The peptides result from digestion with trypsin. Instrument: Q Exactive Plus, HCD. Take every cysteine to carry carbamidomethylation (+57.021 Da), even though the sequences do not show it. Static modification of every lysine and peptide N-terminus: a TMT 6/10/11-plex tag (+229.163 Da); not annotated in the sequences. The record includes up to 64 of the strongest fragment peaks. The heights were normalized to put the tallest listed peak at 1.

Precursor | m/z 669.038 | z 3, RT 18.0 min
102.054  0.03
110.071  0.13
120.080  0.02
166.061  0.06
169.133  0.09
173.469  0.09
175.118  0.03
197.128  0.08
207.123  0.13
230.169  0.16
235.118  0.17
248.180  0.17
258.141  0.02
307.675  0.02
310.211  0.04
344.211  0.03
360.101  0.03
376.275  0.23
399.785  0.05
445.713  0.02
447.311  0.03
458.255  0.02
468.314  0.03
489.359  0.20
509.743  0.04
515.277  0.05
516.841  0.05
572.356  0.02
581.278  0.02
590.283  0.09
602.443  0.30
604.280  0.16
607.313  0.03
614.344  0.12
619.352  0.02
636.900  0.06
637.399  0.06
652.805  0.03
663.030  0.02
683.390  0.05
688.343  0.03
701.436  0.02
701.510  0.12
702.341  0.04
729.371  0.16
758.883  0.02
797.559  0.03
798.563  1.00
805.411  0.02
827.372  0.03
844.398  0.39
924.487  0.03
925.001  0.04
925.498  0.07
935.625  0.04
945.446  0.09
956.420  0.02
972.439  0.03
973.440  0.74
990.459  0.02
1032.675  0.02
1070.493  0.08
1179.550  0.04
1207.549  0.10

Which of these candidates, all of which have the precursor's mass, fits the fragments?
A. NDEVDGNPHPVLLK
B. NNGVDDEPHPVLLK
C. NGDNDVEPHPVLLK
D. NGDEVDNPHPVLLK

B, which is NNGVDDEPHPVLLK. Per candidate, the matched b and y ions number 18 for A, 23 for B, 19 for C and 18 for D.

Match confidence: high
Peak annotations:
376.275  y1
489.359  y2
602.443  y3
701.510  y4
798.563  y5
399.785  y5 2+
935.625  y6
468.314  y6 2+
1032.675  y7
516.841  y7 2+
344.211  b1
458.255  b2
515.277  b3
614.344  b4
729.371  b5
844.398  b6
973.440  b7
1070.493  b8
1207.549  b9
604.280  b9 2+
652.805  b10 2+
702.341  b11 2+
758.883  b12 2+
572.356  y8-H2O 2+
827.372  b6-NH3
956.420  b7-NH3
945.446  a7
1179.550  a9
169.133  int PV-CO
197.128  int PV
207.123  int PH-CO
235.118  int PH
310.211  int PVL
360.101  int DDE
102.054  imm(E)
110.071  imm(H)
230.169  intact tag